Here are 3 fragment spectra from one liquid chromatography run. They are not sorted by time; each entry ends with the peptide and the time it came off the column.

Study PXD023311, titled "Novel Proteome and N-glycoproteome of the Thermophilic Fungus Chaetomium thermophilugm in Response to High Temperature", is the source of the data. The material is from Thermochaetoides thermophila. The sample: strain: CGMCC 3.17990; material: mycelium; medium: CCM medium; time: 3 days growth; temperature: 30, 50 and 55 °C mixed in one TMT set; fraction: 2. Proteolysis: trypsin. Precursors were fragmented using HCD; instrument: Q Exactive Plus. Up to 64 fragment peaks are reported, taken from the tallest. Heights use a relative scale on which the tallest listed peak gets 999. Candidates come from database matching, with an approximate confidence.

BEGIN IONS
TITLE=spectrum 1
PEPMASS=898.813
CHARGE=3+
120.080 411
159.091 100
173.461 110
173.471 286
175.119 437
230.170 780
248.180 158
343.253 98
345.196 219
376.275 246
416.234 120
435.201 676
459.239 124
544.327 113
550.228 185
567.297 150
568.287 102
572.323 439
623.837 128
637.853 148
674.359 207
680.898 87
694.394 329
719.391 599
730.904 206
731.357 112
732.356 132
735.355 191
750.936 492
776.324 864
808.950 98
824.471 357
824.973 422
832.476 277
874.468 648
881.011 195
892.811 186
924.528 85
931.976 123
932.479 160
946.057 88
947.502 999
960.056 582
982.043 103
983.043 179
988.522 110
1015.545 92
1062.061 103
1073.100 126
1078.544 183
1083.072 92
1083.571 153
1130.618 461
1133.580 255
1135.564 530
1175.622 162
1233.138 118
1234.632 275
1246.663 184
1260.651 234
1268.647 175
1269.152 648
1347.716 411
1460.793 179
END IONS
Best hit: [+229.1629]-N[+0.9840]GGLFIDMGVLTLK[+229.1629]PEDMER (99%)
Marked peaks: 120.080 [imm(F)], 175.119 [y1], 230.170 [tag ion], 345.196 [b1], 435.201 [y3], 459.239 [b3], 544.327 [a4], 550.228 [y4], 567.297 [y7 2+], 572.323 [b4], 623.837 [y8 2+], 674.359 [y9 2+], 719.391 [b5], 730.904 [y10 2+], 776.324 [y6], 808.950 [y12 2+], 832.476 [b6], 874.468 [y13 2+], 892.811 [parent-H2O 3+], 931.976 [y14 2+], 932.479 [y14 2+ iso1], 947.502 [b7], 960.056 [b14 2+], 988.522 [y15 2+], 1062.061 [y16 2+], 1073.100 [b16 2+], 1078.544 [b8], 1130.618 [b17 2+], 1133.580 [y7], 1135.564 [b9], 1175.622 [y19 2+], 1234.632 [b10], 1246.663 [y8], 1260.651 [b19 2+], 1347.716 [b11], 1460.793 [y10]
tR = 33.7 min

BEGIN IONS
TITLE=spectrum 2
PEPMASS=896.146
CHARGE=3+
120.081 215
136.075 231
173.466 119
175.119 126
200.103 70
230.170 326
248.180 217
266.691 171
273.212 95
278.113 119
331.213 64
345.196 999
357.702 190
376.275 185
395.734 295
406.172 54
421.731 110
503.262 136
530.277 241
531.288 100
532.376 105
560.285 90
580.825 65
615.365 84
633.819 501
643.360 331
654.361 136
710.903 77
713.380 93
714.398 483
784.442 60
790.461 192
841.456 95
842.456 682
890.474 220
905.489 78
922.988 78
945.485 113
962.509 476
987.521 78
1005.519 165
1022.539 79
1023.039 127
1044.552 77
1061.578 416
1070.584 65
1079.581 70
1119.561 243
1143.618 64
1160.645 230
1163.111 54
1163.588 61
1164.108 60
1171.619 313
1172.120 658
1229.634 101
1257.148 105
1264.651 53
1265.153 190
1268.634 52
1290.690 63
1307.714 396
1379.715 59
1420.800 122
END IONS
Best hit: [+229.1629]-N[+0.9840]GQLAQYNFIFVVGDEEK[+229.1629]R (99%)
Marked peaks: 120.081 [imm(F)], 136.075 [imm(Y)], 175.119 [y1], 200.103 [AQ internal], 230.170 [tag ion], 266.691 [y2 2+], 278.113 [YN internal], 331.213 [y3 2+], 345.196 [b1], 395.734 [y4 2+], 406.172 [QYN internal], 530.277 [b3], 531.288 [y7 2+], 532.376 [y2], 580.825 [y8 2+], 615.365 [a4], 643.360 [b4], 654.361 [y9 2+], 710.903 [y10 2+], 714.398 [b5], 784.442 [y11 2+], 790.461 [y4], 841.456 [y12 2+], 842.456 [b6], 890.474 [parent-NH3 3+], 905.489 [y5], 922.988 [y13 2+], 945.485 [y6-NH3], 962.509 [y6], 1005.519 [b7], 1022.539 [y15 2+], 1023.039 [y15 2+ iso1], 1044.552 [y7-NH3], 1061.578 [y7], 1119.561 [b8], 1143.618 [y8-NH3], 1160.645 [y8], 1163.111 [y18-NH3 2+], 1171.619 [y18 2+], 1172.120 [y18 2+ iso1], 1290.690 [y9-NH3], 1307.714 [y9], 1379.715 [b10], 1420.800 [y10]
tR = 31.5 min

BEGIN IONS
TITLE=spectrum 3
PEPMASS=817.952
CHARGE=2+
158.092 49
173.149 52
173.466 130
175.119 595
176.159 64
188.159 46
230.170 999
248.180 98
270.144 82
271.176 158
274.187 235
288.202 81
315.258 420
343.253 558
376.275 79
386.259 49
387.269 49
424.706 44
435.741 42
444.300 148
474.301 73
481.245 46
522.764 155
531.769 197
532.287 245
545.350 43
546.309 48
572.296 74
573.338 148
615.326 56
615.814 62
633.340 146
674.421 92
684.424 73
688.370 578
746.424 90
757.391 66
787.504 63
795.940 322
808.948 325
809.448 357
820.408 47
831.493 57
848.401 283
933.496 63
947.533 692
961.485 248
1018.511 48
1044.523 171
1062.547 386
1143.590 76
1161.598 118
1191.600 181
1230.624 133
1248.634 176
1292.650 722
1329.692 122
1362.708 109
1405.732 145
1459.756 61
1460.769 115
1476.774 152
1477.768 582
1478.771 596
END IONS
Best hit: [+229.1629]-ITEDC[+57.0215]LTVSVIR (99%)
Marked peaks: 158.092 [y1-NH3], 175.119 [y1], 230.170 [tag ion], 271.176 [y2-NH3], 288.202 [y2], 315.258 [a1], 343.253 [b1], 387.269 [y3], 444.300 [b2], 474.301 [y4], 545.350 [a3], 573.338 [b3], 674.421 [y6], 688.370 [b4], 787.504 [y7], 808.948 [parent-H2O 2+], 809.448 [parent-H2O 2+ iso1], 820.408 [a5], 848.401 [b5], 947.533 [y8], 961.485 [b6], 1044.523 [b7-H2O], 1143.590 [b8-H2O], 1161.598 [b8], 1191.600 [y10], 1230.624 [b9-H2O], 1248.634 [b9], 1292.650 [y11], 1329.692 [b10-H2O]
tR = 25.0 min